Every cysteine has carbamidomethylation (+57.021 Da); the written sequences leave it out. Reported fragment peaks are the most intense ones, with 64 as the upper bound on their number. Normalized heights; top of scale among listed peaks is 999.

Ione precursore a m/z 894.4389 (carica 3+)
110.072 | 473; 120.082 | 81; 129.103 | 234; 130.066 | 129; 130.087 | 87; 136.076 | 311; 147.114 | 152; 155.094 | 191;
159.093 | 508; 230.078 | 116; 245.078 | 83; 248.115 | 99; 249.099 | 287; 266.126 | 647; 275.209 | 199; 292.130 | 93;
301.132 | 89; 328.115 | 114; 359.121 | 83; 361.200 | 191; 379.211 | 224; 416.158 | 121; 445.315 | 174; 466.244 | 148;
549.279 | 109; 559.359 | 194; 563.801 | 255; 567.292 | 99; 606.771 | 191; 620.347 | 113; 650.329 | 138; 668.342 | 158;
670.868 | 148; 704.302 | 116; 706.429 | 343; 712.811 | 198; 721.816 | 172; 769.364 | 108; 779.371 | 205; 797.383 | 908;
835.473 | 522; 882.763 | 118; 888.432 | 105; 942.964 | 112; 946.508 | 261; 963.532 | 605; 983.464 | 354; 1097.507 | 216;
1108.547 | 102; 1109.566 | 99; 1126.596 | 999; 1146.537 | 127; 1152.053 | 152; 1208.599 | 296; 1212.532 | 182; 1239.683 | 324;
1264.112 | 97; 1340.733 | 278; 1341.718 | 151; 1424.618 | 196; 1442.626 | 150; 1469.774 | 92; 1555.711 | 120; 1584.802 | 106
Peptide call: HQLSTTEWNDETLYQEFNGLKK
Estimated confidence: high, 99%
PTMs: none | Theoretical neutral mass: 2680.2769 Da | Precursor mass error: +6.7 ppm | Bond coverage: 19 of 21 | Neutral mass: 2680.295 Da | Order not fixed by the main ion series: H1-Q2, G19-L20
Peak identities: imm(H) 110.072 | imm(F) 120.082 | y1-H2O 129.103 | y1-NH3 130.087 | imm(Y) 136.076 | y1 147.114 | imm(W) 159.093 | int. ND 230.078 | int. DE 245.078 | b2-H2O 248.115 | b2-NH3 249.099 | b2 266.126 | y2 275.209 | int. YQ 292.130 | int. WN 301.132 | int. NDE 359.121 | b3-H2O 361.200 | b3 379.211 | int. WND 416.158 | y4 445.315 | b4 466.244 | b5-H2O 549.279 | y5 559.359 | y9++ 563.801 | b5 567.292 | b10++ 606.771 | y10++ 620.347 | b6-H2O 650.329 | b6 668.342 | y11++ 670.868 | y6 706.429 | b12-H2O++ 712.811 | b12++ 721.816 | b7-H2O 779.371 | b7 797.383 | y7 835.473 | parent-H2O+++ 888.432 | y15++ 942.964 | y8-NH3 946.508 | y8 963.532 | b8 983.464 | b9 1097.507 | y9-NH3 1109.566 | y9 1126.596 | y19++ 1152.053 | y20++ 1208.599 | b10 1212.532 | y10 1239.683 | y21-NH3++ 1264.112 | y11 1340.733 | b12-H2O 1424.618 | b12 1442.626 | y12 1469.774 | b13 1555.711 | y13 1584.802

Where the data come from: Material from Homo sapiens was analysed. Fragment ions were generated by HCD.